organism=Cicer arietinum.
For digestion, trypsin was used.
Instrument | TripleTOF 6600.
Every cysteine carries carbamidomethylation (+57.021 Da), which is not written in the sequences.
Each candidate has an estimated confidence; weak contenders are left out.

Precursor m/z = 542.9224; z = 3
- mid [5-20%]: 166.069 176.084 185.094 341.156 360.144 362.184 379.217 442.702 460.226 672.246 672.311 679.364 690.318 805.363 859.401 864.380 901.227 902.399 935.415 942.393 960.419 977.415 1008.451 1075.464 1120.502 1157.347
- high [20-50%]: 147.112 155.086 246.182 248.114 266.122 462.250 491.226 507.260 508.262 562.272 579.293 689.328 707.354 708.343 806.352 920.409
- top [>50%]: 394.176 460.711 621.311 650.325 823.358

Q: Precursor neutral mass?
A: In daltons, 1625.745, from (m/z − 1.00728) × 3.

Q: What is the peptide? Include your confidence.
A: QHIEAAGPDSNLSCK, probability 99%

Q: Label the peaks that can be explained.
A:
y1 +K 147.112
y3 +SC 394.176
y4 +L 507.260
y5 +N 621.311
y6 +S 708.343
y7 +D 823.358
y8 +P 920.409
y8²⁺ 460.711
b2 +QH 266.122
b5 +IEA 579.293
b6 +A 650.325
b7 +G 707.354
b9²⁺ +PD 460.226
b11 +SN 1120.502
y7-H2O 805.363
y9-NH3 960.419
y13-H2O²⁺ 672.311
b2-H2O 248.114
b3-NH3 362.184
b4-NH3 491.226
b5-NH3 562.272
b7-H2O 689.328
b7-NH3 690.318
b9-NH3 902.399

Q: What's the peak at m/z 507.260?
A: The ion at m/z 507.260 is y4, corresponding to the last 4 residues (LSCK), charge 1+.

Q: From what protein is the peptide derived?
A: ATP-dependent (S)-NAD(P)H-hydrate dehydratase (LOC101494709, A0A3Q7XUW6), residues 341 to 355.